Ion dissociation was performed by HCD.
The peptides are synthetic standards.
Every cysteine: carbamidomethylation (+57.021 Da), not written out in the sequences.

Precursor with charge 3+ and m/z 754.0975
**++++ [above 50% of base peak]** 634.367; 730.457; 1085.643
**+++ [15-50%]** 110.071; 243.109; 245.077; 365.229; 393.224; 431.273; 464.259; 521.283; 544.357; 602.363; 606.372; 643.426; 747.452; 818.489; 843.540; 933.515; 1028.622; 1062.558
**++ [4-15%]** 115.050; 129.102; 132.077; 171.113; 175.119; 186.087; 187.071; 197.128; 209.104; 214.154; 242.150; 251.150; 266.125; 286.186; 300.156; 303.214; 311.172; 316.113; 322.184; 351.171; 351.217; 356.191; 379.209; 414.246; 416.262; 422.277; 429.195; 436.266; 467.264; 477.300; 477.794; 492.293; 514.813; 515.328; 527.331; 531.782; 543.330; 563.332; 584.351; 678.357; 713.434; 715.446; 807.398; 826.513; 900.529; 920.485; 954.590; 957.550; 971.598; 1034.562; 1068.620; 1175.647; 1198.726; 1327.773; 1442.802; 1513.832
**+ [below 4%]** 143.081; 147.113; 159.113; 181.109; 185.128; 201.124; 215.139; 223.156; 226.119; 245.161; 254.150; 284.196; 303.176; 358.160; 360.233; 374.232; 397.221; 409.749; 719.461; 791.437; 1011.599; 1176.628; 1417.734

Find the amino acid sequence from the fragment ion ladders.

With m/z 754.0975 and charge 3+, the precursor has a neutral mass of 2259.271 Da.

The y-ion series, read from the C-terminus, with a start of 19.018 (water plus a proton):
y1 147.113: +128.095 = K
y2 303.214: +156.101 = R
y3 431.273: +128.059 = Q
y4 544.357: +113.084 = L/I
y5 643.426: +99.069 = V
y6 730.457: +87.031 = S
y7 843.540: +113.083 = L/I
y8 971.598: +128.058 = Q
y9 1028.622: +57.024 = G
y10 1085.643: +57.021 = G
y11 1198.726: +113.083 = L/I
y12 1327.773: +129.047 = E
y13 1442.802: +115.029 = D
y14 1513.832: +71.030 = A
Delta (MH+ - last y): 746.45 = a gap (residues unknown)

b ions: N-terminus first, starting mass one proton (1.007):
b2 143.081: +142.074 = maybe A + A
b4 393.224: +250.143 = possibly H + L/I
b5 464.259: +71.035 = A
b6 521.283: +57.024 = G
b7 634.367: +113.084 = L/I
b8 747.452: +113.085 = L/I
b9 818.489: +71.037 = A
b10 933.515: +115.026 = D
b11 1062.558: +129.043 = E
b12 1175.647: +113.089 = L/I
b(n) 1417.734: +242.087 = possibly N + Q

Sequence with mass gaps: {142.074}{250.143}AGLLADELGGQLSVLQRK. Leu and Ile weigh the same, so both are written L.

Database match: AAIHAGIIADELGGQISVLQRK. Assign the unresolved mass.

Gap 142.074 -> AA (142.074)
Gap 250.143 -> IH (250.143)
Calculated mass 2259.270 Da; observed 2259.271 Da.

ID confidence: 99%
Identified fragments: y6 = 730.46, b7 = 634.37, y10 = 1085.64, y7 = 843.54, b11 = 1062.56, b8 = 747.45, imm. H = 110.07, y4 = 544.36, b10 = 933.52, b6 = 521.28, b4 = 393.22, b5 = 464.26, y9 = 1028.62, y5 = 643.43, y3 = 431.27, a4 = 365.23, int DE = 245.08, int GGQ = 243.11, a7 = 606.37, b9 = 818.49, int HA = 209.10, int QI = 242.15, y10-NH3 = 1068.62, y11 = 1198.73, int GQ = 186.09, int IHAG = 379.21, int IAD = 300.16, int ADE = 316.11, y2 = 303.21, b10 2+ = 467.26, y6-NH3 = 713.43, int AD = 187.07, y8 = 971.60, a5 = 436.27, y4-NH3 = 527.33, int GI = 171.11, int GG = 115.05, b12 = 1175.65, int LGGQ = 356.19, a11 = 1034.56, y12 = 1327.77, y14 = 1513.83, y7 2+ = 422.28, y10 2+ = 543.33, int HAG = 266.13, y1-H2O = 129.10, y8-NH3 2+ = 477.79, y13 = 1442.80, y3-NH3 = 414.25, y2-NH3 = 286.19, y7-NH3 = 826.51, int IH = 251.15, int IADE = 429.20, y9 2+ = 514.81, b11 2+ = 531.78, y8-H2O 2+ = 477.30, int QI-CO = 214.15, b15 = 1417.73, y9-NH3 = 1011.60, a8 = 719.46, int IH-CO = 223.16, int HA-CO = 181.11, int GII = 284.20, int AI = 185.13, int IS = 201.12, b2 = 143.08, y1 = 147.11, int DEL = 358.16, b9 2+ = 409.75, b8 2+ = 374.23